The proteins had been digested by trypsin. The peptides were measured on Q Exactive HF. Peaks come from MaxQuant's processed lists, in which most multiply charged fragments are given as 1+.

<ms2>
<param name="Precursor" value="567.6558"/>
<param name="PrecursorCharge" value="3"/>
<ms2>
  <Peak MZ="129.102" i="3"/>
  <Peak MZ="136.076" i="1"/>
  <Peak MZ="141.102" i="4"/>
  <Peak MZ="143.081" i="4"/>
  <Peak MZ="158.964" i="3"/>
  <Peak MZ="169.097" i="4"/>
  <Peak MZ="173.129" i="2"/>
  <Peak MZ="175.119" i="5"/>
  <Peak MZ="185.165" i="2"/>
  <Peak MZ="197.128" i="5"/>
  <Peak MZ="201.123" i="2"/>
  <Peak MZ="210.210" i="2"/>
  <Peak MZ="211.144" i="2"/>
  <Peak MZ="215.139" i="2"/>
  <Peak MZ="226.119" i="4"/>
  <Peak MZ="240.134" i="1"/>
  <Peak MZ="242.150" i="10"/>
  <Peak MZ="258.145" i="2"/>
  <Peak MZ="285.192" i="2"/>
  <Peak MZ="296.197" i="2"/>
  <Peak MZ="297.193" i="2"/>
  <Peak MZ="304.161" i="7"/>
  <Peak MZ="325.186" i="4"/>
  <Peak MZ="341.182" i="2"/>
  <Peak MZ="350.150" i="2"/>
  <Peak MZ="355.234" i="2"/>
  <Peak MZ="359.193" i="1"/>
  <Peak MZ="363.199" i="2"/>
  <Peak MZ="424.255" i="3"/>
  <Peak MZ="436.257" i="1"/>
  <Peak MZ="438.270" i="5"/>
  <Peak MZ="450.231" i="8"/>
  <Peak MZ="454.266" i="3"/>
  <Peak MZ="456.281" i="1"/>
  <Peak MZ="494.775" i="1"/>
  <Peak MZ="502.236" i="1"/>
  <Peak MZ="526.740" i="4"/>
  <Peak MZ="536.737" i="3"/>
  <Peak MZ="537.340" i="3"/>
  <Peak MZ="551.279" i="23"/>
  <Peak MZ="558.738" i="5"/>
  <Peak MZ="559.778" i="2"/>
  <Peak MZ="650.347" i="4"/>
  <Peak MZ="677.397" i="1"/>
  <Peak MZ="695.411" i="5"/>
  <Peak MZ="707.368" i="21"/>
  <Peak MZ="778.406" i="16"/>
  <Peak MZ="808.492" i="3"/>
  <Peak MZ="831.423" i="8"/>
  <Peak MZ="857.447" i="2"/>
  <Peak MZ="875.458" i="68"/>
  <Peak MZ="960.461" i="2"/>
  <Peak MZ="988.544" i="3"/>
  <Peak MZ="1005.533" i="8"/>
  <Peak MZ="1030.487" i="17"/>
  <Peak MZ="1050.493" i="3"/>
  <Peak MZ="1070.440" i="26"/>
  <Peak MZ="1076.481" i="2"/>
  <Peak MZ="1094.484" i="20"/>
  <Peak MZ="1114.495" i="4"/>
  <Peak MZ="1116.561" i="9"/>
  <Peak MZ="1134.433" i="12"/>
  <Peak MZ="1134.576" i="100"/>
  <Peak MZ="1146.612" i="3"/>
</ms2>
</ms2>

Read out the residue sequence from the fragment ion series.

Precursor record: m/z 567.6558 | charge 3+ | neutral mass 1699.946 Da.

y series, C-terminal end first, starting from the mass of water plus a proton (19.018):
y1 175.119: +156.101 = R
y3 363.199: +188.080 = possibly G + M, or S + T (order not shown)
y4 450.231: +87.032 = S
y5 551.279: +101.048 = T
y6 650.347: +99.068 = V
y7 707.368: +57.021 = G
y8 778.406: +71.038 = A
y9 875.458: +97.052 = P
y10 988.544: +113.086 = L/I
y12 1146.612: +158.068 = possibly A + S, or G + T (order not shown)
Between the last y ion and the whole peptide (MH+): 554.34 = a stretch of undetermined residues

From the N-terminus, the b series, with one proton (1.007) as its origin:
b2 143.081: +142.074 = a gap consistent with A + A
b3 242.150: +99.069 = V
b4 355.234: +113.084 = L/I
b5 456.281: +101.047 = T

The complement of y 1146.612 lies 99.07 from b 456.281: V

Together the steps give [142.074 Da]VLTV[158.068 Da]LPAGVTS[188.080 Da]R, with each open stretch written as its mass. Any L could be I.

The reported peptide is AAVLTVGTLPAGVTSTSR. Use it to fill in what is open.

142.074 = AA (calculated 142.074)
158.068 = GT (calculated 158.069)
188.080 = TS (calculated 188.080)
Total: 1699.947 Da calculated, 1699.946 Da from the precursor.

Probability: 99%
Interpreted peaks: y9 at 875.458 | y5 at 551.279 | y7 at 707.368 | y8 at 778.406 | b3 at 242.150 | y4 at 450.231 | y1 at 175.119 | b8-H2O at 695.411 | b5-H2O at 438.270 | int PAG at 226.119 | int PAGV at 325.186 | y6 at 650.347 | b2 at 143.081 | b6-H2O at 537.340 | b9-H2O at 808.492 | y12 at 1146.612 | y10 at 988.544 | y9-H2O at 857.447 | y3 at 363.199 | int TVG at 258.145 | b4 at 355.234 | int TVG-H2O at 240.134 | int TVGT at 359.193 | b5 at 456.281 | y10++ at 494.775